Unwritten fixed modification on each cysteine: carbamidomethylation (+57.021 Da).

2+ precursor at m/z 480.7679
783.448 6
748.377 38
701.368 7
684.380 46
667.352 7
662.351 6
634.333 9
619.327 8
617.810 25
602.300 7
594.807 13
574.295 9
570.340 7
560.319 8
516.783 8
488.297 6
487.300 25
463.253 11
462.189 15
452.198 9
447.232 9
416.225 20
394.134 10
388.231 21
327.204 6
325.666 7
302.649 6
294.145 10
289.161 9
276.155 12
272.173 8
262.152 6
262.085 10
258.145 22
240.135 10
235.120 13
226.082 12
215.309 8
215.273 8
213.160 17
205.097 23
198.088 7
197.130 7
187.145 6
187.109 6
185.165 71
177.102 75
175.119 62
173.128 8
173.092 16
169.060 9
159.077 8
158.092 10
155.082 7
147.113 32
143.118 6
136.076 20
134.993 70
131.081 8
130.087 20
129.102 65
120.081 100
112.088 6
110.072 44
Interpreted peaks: 175.12 y1, 289.16 y2, 388.23 y3, 487.30 y4, 634.33 y5, 748.38 y6, 213.16 b2, 327.20 b3, 158.09 y1-NH3, 570.34 y5-CH4SO, 684.38 y6-CH4SO, 783.45 y7-CH4SO, 185.17 a2, 112.09 imm R-NH3
Proposed peptide: LVNM(ox)VVNR (0.99)
Mods: oxidation on M4
Theoretical neutral mass: 959.5222 Da
Intensity explained: 28%
Backbone bonds with an ion: 6 of 7
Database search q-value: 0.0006
Order taken from the database: L1-V2

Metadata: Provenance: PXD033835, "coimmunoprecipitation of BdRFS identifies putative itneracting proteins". The sample was prepared from Brachypodium distachyon. The sample: material: leaf; health: healthy; extract: co-immunoprecipitation eluate, in-gel trypsin digest. The protein sample was treated with trypsin for digestion. Mass spectrometer: Q Exactive HF. Fragmentation method: HCD.